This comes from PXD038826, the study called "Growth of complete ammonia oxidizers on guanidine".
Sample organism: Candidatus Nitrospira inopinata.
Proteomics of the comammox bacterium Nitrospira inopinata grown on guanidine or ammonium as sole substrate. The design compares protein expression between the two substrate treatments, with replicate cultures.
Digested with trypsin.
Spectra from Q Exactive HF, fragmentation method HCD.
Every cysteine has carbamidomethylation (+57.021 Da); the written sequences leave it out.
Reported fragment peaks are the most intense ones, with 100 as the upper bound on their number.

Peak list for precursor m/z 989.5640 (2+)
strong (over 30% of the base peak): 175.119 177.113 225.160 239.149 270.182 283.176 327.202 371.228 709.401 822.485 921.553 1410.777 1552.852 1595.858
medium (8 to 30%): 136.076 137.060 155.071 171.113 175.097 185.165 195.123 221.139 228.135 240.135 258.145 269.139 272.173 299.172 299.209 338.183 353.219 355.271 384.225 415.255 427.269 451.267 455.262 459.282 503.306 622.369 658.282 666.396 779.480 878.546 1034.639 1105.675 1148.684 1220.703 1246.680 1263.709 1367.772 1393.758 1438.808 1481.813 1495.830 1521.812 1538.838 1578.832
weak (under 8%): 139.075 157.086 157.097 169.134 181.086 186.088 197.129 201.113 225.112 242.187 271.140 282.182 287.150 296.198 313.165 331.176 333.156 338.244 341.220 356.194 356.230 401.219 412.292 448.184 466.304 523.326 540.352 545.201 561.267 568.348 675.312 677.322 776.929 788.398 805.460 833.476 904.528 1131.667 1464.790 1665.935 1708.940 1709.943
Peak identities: 270.182 is b3 | 327.202 is internal NLV | 1595.858 is y14 | 822.485 is y6 | 921.553 is y7 | 709.401 is y5 | 175.119 is y1 | 1410.777 is y11 | 1263.709 is y10 | 1578.832 is y14-NH3 | 1148.684 is y9 | 171.113 is b2 | 1538.838 is y13 | 228.135 is internal IGG | 338.183 is y2 | 451.267 is y3 | 1034.639 is y8 | 1481.813 is y12 | 299.172 is internal IGGA | 1393.758 is y11-NH3 | 622.369 is y4 | 1521.812 is y13-NH3 | 1246.680 is y10-NH3 | 136.076 is immonium Y | 540.352 is a7 | 904.528 is y7-NH3 | 805.460 is y6-NH3 | 568.348 is b7 | 1709.943 is y15 M+1 | 186.088 is internal GGA | 1464.790 is y12-NH3 | 1708.940 is y15 | 448.184 is internal AFDN | 333.156 is internal GGAF | 242.187 is a3
Proposed sequence: LGVIGGAFDNLVLSK(carb)LYR (confidence 90%)
Molecular formula: C91H148N24O25 | Theoretical neutral mass: 1977.1047 Da | Precursor error: +4.4 ppm | Share of listed intensity explained: 45% | Backbone bonds with an ion: 16 of 17 | Protein match: ATP citrate lyase, alpha subunit (aclA, A0A0S4KLD0) | Position in protein: 149-166 | Species: Candidatus Nitrospira | Precursor neutral mass: 1977.113 Da | Stretches of unproven order: L1-G2